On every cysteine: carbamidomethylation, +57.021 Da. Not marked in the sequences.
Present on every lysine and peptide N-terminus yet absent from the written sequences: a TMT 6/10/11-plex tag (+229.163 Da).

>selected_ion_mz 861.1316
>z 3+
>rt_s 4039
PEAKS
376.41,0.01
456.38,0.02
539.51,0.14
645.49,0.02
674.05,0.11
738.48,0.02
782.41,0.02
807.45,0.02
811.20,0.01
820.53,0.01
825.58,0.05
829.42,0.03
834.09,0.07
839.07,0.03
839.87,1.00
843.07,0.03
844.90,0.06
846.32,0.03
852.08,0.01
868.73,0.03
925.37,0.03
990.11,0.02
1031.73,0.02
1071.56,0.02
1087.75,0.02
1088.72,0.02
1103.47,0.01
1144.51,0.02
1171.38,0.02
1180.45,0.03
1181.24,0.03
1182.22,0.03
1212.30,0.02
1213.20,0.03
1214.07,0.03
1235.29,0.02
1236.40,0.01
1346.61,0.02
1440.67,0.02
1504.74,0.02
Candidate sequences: {"LLM(ox)ENPYEGPDSQKEK": 0.99}
PTMs: oxidation on M3 | Chemical formula: C105[13C]12H188N23[15N]3O36S | Error: +0.6 ppm | Cleavages seen: 6 of 15 | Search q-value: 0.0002 | Source protein: Sister chromatid cohesion protein DCC1 (DSCC1, Q9BVC3) | Location: 141-156
Ion assignments: {"b2": 456.38, "y5^2+": 539.51, "y7^2+": 645.49, "y8^2+": 674.05, "b5-NH3": 829.42, "b5": 846.32, "y11^2+": 868.73, "y13^2+": 990.11, "b11": 1504.74}

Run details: The sample was obtained from Homo sapiens. Protein cleavage by trypsin. Tandem mass spectra were obtained on Orbitrap Fusion by means of CID fragmentation. Expect fragment mass errors of up to 0.5 m/z.